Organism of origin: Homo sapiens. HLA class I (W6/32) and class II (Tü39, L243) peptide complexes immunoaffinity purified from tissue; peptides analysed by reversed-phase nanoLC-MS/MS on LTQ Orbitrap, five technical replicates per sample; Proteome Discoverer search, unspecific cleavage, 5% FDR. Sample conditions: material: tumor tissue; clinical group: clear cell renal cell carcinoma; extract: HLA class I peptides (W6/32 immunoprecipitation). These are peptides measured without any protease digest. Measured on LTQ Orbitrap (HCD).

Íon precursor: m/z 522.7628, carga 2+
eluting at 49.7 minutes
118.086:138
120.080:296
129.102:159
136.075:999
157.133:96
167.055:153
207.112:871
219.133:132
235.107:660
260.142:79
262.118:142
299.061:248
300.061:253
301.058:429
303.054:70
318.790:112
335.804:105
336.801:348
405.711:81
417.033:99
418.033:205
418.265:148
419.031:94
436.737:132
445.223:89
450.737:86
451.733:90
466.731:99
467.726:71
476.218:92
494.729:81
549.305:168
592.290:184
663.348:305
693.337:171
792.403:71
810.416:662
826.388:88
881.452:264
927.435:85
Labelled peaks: 118.09 y1 +V | 219.13 y2 +T | 418.27 y4 +KA | 549.31 y5 +M | 663.35 y6 +N | 810.42 y7 +F | 405.71 y7^2+ | 881.45 y8 +A | 235.11 b2 +YA | 826.39 b7 | 927.44 b8 +T | 792.40 y7-H2O | 207.11 a2 | 260.14 internal MK | 262.12 internal FN | 445.22 internal NMKA | 120.08 immonium F | 136.08 immonium Y
ID: YAFNMKATV [0.99]
Modified residues: none
Chemical formula: C48H73N11O13S
Theoretical neutral mass: 1043.5110 Da
Mass error: +0.0 ppm
Explained intensity: 61%
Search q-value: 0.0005
Precursor neutral mass: 1043.511 Da